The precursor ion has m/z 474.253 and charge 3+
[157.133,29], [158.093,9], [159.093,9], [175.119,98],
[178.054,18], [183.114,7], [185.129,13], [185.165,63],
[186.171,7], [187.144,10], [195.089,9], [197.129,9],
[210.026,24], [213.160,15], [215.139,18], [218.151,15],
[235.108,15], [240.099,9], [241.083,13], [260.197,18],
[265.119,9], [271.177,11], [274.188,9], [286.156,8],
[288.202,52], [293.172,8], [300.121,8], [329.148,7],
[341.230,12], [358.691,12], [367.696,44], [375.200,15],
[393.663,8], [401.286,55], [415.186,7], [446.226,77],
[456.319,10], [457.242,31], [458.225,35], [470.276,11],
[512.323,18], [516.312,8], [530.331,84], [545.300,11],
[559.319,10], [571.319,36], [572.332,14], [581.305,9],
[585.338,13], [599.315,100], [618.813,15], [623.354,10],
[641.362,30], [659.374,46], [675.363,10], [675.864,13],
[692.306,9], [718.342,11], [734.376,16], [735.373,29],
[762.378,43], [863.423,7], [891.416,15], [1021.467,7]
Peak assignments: y_1 at 175.12, y_4 at 530.33, y_3 at 401.29, y_2 at 288.20, y_5 at 659.37, b_6 at 762.38, y_5-18 at 641.36, y_4-18 at 512.32, b_7 at 891.42, y_2-17 at 271.18, b_4 at 470.28, y_1-17 at 158.09, a_7 at 863.42
Putative IDs: {"NIKNYEEEILR": 0.90, "NIKNEYEEILR": 0.10}
Modifications: none; Monoisotopic mass: 1419.7358 Da; Intensity explained: 34%; Bond coverage: 6 of 10; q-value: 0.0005; Source protein: BTB/POZ domain-containing protein 8 (BTBD8, Q5XKL5); Residues: 124-134; Residues whose order the peaks leave open: N1-N4, Y5-E6

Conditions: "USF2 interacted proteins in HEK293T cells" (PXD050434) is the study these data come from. The sample is from Homo sapiens. The proteins were cleaved with trypsin. Note that the data were acquired on Orbitrap Exploris 240 with HCD fragmentation.